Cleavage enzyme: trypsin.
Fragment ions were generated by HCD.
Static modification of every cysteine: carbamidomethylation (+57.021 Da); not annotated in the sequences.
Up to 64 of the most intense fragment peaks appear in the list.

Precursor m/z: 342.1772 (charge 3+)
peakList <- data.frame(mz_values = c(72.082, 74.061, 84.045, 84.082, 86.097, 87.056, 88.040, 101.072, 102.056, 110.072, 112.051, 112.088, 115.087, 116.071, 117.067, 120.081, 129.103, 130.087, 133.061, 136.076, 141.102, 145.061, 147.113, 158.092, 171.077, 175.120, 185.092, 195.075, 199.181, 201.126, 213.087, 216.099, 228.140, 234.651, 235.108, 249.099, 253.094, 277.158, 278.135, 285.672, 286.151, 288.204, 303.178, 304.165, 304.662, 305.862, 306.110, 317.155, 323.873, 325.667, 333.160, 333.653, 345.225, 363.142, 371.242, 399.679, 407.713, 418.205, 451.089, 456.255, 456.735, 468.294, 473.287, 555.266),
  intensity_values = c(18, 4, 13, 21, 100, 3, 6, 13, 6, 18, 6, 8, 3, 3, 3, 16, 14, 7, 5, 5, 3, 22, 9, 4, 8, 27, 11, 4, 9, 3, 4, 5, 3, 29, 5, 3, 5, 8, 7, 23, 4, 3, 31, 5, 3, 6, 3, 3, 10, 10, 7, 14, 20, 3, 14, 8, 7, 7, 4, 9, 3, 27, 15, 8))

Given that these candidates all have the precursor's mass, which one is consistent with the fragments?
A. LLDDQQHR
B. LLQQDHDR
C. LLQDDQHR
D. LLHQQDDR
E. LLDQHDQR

E, sequence LLDQHDQR. Matched b and y ion counts: 2 for A, 2 for B, 4 for C, 2 for D and 7 for E.

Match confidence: 0.99
What each peak is: {"84.05": "Q-NH3 immonium", "86.10": "L/I immonium", "88.04": "D immonium", "101.07": "Q immonium", "110.07": "H immonium", "112.09": "R-NH3 immonium", "158.09": "y1-NH3", "175.12": "y1", "199.18": "a2", "278.14": "y4²⁺", "286.15": "y2-NH3", "303.18": "y2", "304.17": "b5²⁺", "333.16": "y5-H2O²⁺", "333.65": "y5-NH3²⁺", "399.68": "y6²⁺", "418.21": "y3", "555.27": "y4"}